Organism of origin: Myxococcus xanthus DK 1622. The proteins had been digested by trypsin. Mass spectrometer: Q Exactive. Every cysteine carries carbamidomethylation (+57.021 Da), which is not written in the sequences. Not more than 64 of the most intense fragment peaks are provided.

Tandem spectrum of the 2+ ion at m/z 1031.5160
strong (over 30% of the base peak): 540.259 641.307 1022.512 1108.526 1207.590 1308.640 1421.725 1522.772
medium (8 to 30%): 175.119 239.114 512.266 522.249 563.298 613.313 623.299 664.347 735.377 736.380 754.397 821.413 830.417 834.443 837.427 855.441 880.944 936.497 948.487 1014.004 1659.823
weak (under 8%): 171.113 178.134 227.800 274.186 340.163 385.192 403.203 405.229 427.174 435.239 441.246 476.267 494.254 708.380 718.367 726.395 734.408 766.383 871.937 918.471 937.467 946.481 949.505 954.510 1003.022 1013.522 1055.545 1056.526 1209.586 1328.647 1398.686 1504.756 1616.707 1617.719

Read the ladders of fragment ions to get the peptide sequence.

From precursor m/z 1031.5160 and charge 2+, the neutral mass comes to 2061.017 Da.

From the C-terminus, the y series, with water plus one proton (19.018) as its origin:
y1 175.119: +156.101 = R
y2 274.186: +99.067 = V
y3 405.229: +131.043 = M
y4 476.267: +71.038 = A
y5 563.298: +87.031 = S
y6 664.347: +101.049 = T
y7 735.377: +71.030 = A
y8 834.443: +99.066 = V
y9 948.487: +114.044 = N
y10 1108.526: +160.039 = C(+57.02)
y11 1207.590: +99.064 = V
y12 1308.640: +101.050 = T
y13 1421.725: +113.085 = L/I
y14 1522.772: +101.047 = T
y15 1659.823: +137.051 = H
Step from the final y ion to the whole peptide (MH+): 402.20 = an unassigned stretch

The b series goes from the N-terminus, and its starting value is a proton (1.007):
b2 171.113: +170.106 = a gap (could be A + V, or G + L/I, in either order)
b4 403.203: +232.090 = a gap (could be M + T, in either order)
b5 540.259: +137.056 = H
b6 641.307: +101.048 = T
b7 754.397: +113.090 = L/I
b8 855.441: +101.044 = T
b9 954.510: +99.069 = V
b ion 1398.686: +444.176 = an unassigned stretch

Result: <gap 170.106><gap 232.090>HTLTVCNVATSAMVR, incomplete where a mass is shown. Leu and Ile weigh the same, so both are written L.

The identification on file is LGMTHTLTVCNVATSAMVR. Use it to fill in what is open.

The gap of 170.106 is LG, calculated 170.106.
The gap of 232.090 is MT, calculated 232.088.
Calculated mass 2061.017 Da; observed 2061.017 Da.

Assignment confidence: near certain
Peak identities: [(1308.64, "y12"), (1522.77, "y14"), (1421.73, "y13"), (1108.53, "y10"), (1022.51, "prec-H2O++"), (1207.59, "y11"), (641.31, "b6"), (540.26, "b5"), (239.11, "int TH"), (736.38, "b7-H2O"), (512.27, "a5"), (754.40, "b7"), (623.30, "b6-H2O"), (175.12, "y1"), (735.38, "y7"), (821.41, "y15-H2O++"), (948.49, "y9"), (837.43, "b8-H2O"), (830.42, "y15++"), (664.35, "y6"), (855.44, "b8"), (522.25, "b5-H2O"), (936.50, "b9-H2O"), (613.31, "a6"), (880.94, "y16++"), (563.30, "y5"), (1659.82, "y15"), (834.44, "y8"), (954.51, "b9"), (405.23, "y3"), (871.94, "y16-H2O++"), (1504.76, "y14-H2O"), (726.40, "a7"), (476.27, "y4"), (1398.69, "b13"), (385.19, "b4-H2O"), (274.19, "y2"), (340.16, "int THT"), (171.11, "b2"), (937.47, "y17-H2O++"), (403.20, "b4"), (427.17, "int GMTH")]